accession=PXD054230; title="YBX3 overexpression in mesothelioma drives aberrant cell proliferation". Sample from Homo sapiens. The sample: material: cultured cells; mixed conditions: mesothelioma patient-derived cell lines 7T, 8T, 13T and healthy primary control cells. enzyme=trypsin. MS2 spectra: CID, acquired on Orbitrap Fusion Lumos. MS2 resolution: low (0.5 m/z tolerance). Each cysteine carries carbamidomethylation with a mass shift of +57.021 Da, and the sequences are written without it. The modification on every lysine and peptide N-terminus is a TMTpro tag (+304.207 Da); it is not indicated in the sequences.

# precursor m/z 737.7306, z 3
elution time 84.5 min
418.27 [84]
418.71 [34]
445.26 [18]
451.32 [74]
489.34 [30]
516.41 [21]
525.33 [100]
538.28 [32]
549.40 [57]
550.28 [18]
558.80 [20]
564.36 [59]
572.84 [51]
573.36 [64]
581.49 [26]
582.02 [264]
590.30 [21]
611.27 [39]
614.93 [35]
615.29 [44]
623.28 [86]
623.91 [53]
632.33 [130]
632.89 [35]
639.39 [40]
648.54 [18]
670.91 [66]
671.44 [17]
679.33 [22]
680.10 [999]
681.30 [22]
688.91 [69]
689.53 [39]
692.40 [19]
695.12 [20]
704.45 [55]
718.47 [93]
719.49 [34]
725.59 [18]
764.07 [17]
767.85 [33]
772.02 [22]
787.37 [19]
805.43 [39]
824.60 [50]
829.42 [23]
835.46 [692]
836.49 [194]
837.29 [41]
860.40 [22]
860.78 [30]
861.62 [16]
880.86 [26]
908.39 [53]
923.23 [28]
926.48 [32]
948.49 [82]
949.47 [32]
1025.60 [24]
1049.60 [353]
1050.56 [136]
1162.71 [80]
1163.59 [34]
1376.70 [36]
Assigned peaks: 538.28 = y4 | 639.39 = y5 | 835.46 = y7 | 948.49 = y8 | 525.33 = y9++ | 489.34 = b2 | 718.47 = b4 | 805.43 = b5 | 632.33 = b9++ | 1376.70 = b10 | 688.91 = b10++ | 623.28 = b9-H2O++ | 680.10 = b10-H2O++ | 418.27 = b1 or y7++ | 582.02 = y10++ or b8++ | 1049.60 = y9 or b7 | 1162.71 = y10 or b8 | 719.49 = b4 M+1 | 836.49 = y7 M+1 | 949.47 = y8 M+1
First choice: LATQSN[Deamidated]EITIPVTFESR (moderate)